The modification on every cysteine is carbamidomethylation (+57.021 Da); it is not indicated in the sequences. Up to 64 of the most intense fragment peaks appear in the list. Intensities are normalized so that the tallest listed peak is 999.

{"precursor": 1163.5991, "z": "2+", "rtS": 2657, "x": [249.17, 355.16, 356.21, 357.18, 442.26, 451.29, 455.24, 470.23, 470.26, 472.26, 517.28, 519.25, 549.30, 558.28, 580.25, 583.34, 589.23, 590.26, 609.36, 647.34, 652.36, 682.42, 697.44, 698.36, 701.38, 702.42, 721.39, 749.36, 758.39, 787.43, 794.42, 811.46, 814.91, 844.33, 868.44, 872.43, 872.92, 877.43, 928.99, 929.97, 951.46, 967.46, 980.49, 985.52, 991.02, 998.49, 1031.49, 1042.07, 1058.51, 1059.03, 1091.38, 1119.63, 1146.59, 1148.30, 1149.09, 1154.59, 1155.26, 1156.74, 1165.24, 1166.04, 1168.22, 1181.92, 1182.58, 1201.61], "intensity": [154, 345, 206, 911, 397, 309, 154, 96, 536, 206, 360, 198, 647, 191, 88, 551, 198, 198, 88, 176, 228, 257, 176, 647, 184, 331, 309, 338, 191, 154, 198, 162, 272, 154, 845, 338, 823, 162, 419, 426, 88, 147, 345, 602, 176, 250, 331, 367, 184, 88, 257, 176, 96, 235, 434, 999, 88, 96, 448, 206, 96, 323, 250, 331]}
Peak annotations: [(549.30, "y5"), (721.39, "y7"), (868.44, "y8"), (758.39, "y14^2"), (814.91, "y15^2"), (872.43, "y16^2"), (928.99, "y17^2"), (985.52, "y18^2"), (1042.07, "y19^2"), (357.18, "b3"), (470.26, "b4"), (583.34, "b5"), (698.36, "b6"), (811.46, "b7"), (1201.61, "b11"), (749.36, "y14-H2O^2"), (794.42, "b7-NH3"), (980.49, "b9-NH3"), (1154.59, "precursor-H2O^2")]
Best candidate: ENLLIDLGEFGKEFTATSSVR
Certainty: firm
Mods: none
Observed mass: 2325.184 Da
Stretches of unproven order: E1-N2, G8-G11, K12-E13, T15-A16, T17-R21

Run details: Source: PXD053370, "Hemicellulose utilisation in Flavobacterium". Organism of origin: Flavobacterium sp. F52. Recorded for this sample: strain: DSM2064 (UW101); material: whole cells; medium: minimal A medium with xyloglucan. Cleavage enzyme: trypsin. Data were collected on Orbitrap Fusion.